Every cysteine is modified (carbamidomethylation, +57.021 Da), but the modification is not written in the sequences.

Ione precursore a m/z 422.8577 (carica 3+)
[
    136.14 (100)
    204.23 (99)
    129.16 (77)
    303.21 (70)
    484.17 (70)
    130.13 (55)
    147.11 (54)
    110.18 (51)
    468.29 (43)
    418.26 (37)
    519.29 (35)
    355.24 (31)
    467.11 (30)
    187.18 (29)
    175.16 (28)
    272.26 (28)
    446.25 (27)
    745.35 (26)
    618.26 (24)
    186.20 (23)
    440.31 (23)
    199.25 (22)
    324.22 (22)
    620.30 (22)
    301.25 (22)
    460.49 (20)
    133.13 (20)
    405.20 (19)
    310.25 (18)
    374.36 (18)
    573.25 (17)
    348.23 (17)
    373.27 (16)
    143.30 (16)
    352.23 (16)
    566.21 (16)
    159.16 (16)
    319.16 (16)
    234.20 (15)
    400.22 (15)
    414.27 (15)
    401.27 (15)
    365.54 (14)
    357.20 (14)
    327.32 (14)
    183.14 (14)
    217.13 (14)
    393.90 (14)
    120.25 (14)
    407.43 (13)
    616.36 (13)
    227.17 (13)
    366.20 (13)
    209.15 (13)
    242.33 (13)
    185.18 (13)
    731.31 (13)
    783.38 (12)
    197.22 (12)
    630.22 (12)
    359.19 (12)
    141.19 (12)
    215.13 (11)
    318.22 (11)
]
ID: CWHYTTDVGK
Chance of being right: 0.99
Mods: only the fixed ones | Molecular formula: C56H79N15O17S | Calculated monoisotopic mass: 1265.5499 Da | Mass error: +1.1 ppm | Bond coverage: 7 of 9 | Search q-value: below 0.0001 | Observed mass: 1265.551 Da | Order not fixed by the main ion series: C1-H3
Peaks accounted for:
- 110.18: immonium H
- 129.16: y1-H2O
- 136.14: immonium Y
- 147.11: y1
- 159.16: immonium W
- 204.23: y2
- 303.21: y3
- 319.16: a2
- 324.22: b4++
- 400.22: y4-H2O
- 418.26: y4
- 484.17: b3
- 519.29: y5
- 620.30: y6
- 783.38: y7

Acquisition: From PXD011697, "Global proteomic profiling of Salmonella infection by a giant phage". Sampled organism(s): Salmonella phage SPN3US. Sample details: material: cells; medium: M9CA medium with glucose. Enzymatic digestion was performed using trypsin. Tandem mass spectra were obtained on Orbitrap Fusion Lumos. Expect fragment mass errors of up to 0.5 m/z.